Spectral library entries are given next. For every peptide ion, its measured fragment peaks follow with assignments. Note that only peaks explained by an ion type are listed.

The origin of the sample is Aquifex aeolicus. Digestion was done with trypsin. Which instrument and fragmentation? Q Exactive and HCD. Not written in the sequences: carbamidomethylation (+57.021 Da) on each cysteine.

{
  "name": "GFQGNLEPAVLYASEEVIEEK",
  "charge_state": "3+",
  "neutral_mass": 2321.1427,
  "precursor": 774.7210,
  "mz": [177.1021, 205.0963, 258.1440, 268.1658, 276.1558, 346.1230, 381.2498, 387.1871, 405.1989, 414.1977, 445.1935, 487.1952, 518.2809, 600.2799, 729.3170, 746.3826, 875.4349, 897.4100, 914.4340, 962.4666, 996.4850, 1013.5031, 1015.5015, 1033.5077, 1109.5657, 1126.5897, 1196.5669, 1309.6489, 1576.8224],
  "intensity": [28, 15, 15, 20, 18, 13, 25, 28, 33, 39, 9, 9, 42, 17, 24, 34, 33, 11, 30, 100, 17, 52, 20, 93, 9, 35, 73, 26, 12],
  "assignment": ["a2", "b2", "y2-H2O", "internal-PAV", "y2", "internal-SEE", "internal-PAVL", "y3-H2O", "y3", "internal-GNLE", "internal-SEEV", "b5-NH3", "y4", "b6-NH3", "b7-NH3", "y6", "y7", "b9-NH3", "b9", "y8", "b10-NH3", "b10", "y9-H2O", "y9", "b11-NH3", "b11", "y10", "y11", "y14"]
}
Match confidence: 99%

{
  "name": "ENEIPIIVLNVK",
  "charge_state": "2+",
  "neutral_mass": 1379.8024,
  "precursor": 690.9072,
  "mz": [226.0822, 244.0928, 324.2281, 355.1245, 360.2256, 373.1354, 423.2967, 448.3045, 468.2090, 473.3108, 536.3821, 572.3780, 650.4237, 685.4635, 878.5724, 895.5975, 1008.6827, 1009.6868],
  "intensity": [21, 25, 9, 36, 7, 54, 12, 6, 4, 10, 8, 12, 10, 11, 4, 100, 5, 6],
  "assignment": ["b2-H2O", "b2", "internal-IPI", "b3-H2O", "y3", "b3", "internal-PIIV", "y8++", "b4-H2O", "y4", "internal-PIIVL", "y5", "internal-PIIVLN", "y6", "y8-NH3", "y8", "y9", "y9 iso1"]
}
Match confidence: 99%

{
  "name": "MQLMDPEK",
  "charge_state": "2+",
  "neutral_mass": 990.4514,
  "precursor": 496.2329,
  "mz": [232.1134, 243.0801, 258.1461, 260.1065, 276.1560, 342.1297, 355.1982, 356.1654, 360.1592, 373.2083, 421.7094, 488.2346, 602.2348, 619.2738, 732.3602, 843.3908, 860.4149],
  "intensity": [5, 13, 5, 45, 7, 5, 4, 4, 4, 100, 7, 18, 4, 17, 74, 25, 14],
  "assignment": ["a2", "b2-NH3", "y2-H2O", "b2", "y2", "internal-DPE", "y3-H2O", "b3-NH3", "internal-LMD", "y3", "y7-H2O++", "y4", "b5-NH3", "y5", "y6", "y7-NH3", "y7"]
}
Match confidence: 99%

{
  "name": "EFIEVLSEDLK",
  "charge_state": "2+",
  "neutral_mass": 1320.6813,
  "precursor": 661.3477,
  "mz": [183.1129, 185.1641, 201.1233, 211.1074, 213.1593, 215.1387, 217.0814, 229.1180, 233.1640, 242.1848, 243.1334, 249.1229, 259.1077, 260.1965, 261.1575, 277.1178, 324.1910, 332.1082, 342.2018, 357.2141, 358.1591, 372.1913, 375.2231, 390.2017, 429.2344, 445.1924, 486.2530, 489.2693, 491.2511, 501.2340, 504.2659, 519.2437, 573.2886, 590.3197, 591.2975, 600.3046, 618.3148, 686.3701, 704.3812, 785.4364, 803.4498, 914.4794, 932.4917, 1027.5670, 1045.5759, 1192.6387],
  "intensity": [5, 2, 9, 1, 3, 13, 3, 7, 9, 3, 43, 87, 20, 24, 7, 67, 3, 13, 13, 2, 2, 37, 17, 15, 2, 16, 4, 2, 2, 22, 12, 10, 5, 2, 64, 6, 3, 15, 96, 2, 81, 20, 100, 2, 49, 2],
  "assignment": ["internal-LS-H2O", "internal-VL-CO", "internal-LS", "internal-EV-H2O", "internal-VL", "internal-IE-CO", "internal-SE", "internal-EV", "internal-FI-CO", "y2-H2O", "internal-IE", "a2", "b2-H2O", "y2", "internal-FI", "b2", "internal-IEV-H2O", "internal-SED", "internal-IEV", "y3-H2O", "internal-EDL", "b3-H2O", "y3", "b3", "internal-EVLS", "internal-LSED", "y4-H2O", "internal-FIEV", "a4", "b4-H2O", "y4", "b4", "y5-H2O", "a5", "y5", "b5-H2O", "b5", "y6-H2O", "y6", "y7-H2O", "y7", "y8-H2O", "y8", "y9-H2O", "y9", "y10"]
}
Match confidence: 99%

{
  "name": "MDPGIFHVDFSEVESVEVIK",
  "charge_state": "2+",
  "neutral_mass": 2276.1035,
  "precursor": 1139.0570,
  "mz": [155.0807, 201.1221, 229.1175, 260.1964, 268.1657, 270.1082, 285.1337, 316.1492, 359.2651, 384.2002, 401.1487, 486.2357, 488.3086, 499.2325, 514.2332, 552.2921, 587.3734, 651.3640, 661.2997, 674.4061, 688.3013, 737.8361, 770.3657, 798.3596, 802.3600, 808.9133, 809.4100, 845.8654, 882.4428, 897.4281, 902.5215, 959.9279, 1007.0164, 1007.5150, 1012.4516, 1016.0251, 1031.5565, 1118.6021, 1130.5532, 1159.5159, 1265.6609, 1380.6866, 1474.6598, 1475.6641, 1479.7633, 1603.7086, 1616.8108, 1690.7368, 1763.9010, 1918.8330, 2017.8905],
  "intensity": [5, 3, 7, 21, 12, 4, 7, 5, 13, 4, 7, 5, 13, 4, 14, 16, 4, 16, 15, 9, 4, 5, 5, 14, 5, 10, 12, 5, 13, 12, 5, 4, 4, 6, 4, 100, 4, 10, 5, 3, 10, 32, 4, 6, 28, 6, 24, 4, 15, 6, 5],
  "assignment": ["internal-PG", "internal-EV-CO", "internal-EV", "y2", "internal-PGI", "internal-DPG", "internal-FH", "internal-SEV", "y3", "internal-FHV", "b4", "a5", "y4", "internal-FHVD", "b5", "internal-PGIFH", "y5", "internal-PGIFHV", "b6", "y6", "b12++", "b13++", "a7", "b7", "b14++", "y14++", "y14++ iso1", "b15++", "y15++", "b8", "y8", "b17++", "y18-H2O++", "y18-NH3++", "b9", "y18++", "y9", "y10", "prec-NH3++", "b10", "y11", "y12", "b13", "b13 iso1", "y13", "b14", "y14", "b15", "y15", "b17", "b18"]
}
Match confidence: 99%

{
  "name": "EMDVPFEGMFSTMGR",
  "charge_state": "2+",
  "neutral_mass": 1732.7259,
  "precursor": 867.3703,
  "mz": [175.1190, 187.1074, 197.1287, 215.1026, 217.1333, 232.1398, 233.0945, 243.0795, 245.1281, 247.0744, 261.0901, 358.1062, 363.1812, 374.1718, 376.1168, 431.1896, 447.1904, 464.2271, 475.1863, 551.2612, 630.2805, 698.3266, 829.3641, 886.3900, 1015.4316, 1162.5002, 1241.5428, 1242.5283, 1259.5536, 1358.6368, 1473.6626],
  "intensity": [5, 8, 3, 2, 11, 2, 7, 15, 8, 2, 4, 37, 2, 6, 24, 2, 6, 2, 2, 5, 12, 9, 2, 21, 14, 11, 4, 3, 100, 2, 4],
  "assignment": ["y1", "internal-DV-CO", "internal-VP", "internal-DV", "internal-PF-CO", "y2", "a2", "b2-H2O", "internal-PF", "internal-MD", "b2", "b3-H2O", "y3", "internal-PFE", "b3", "internal-PFEG", "a4", "y4", "b4", "y5", "y11++", "y6", "y7", "y8", "y9", "y10", "y11-H2O", "y11-NH3", "y11", "y12", "y13"]
}
Match confidence: 99%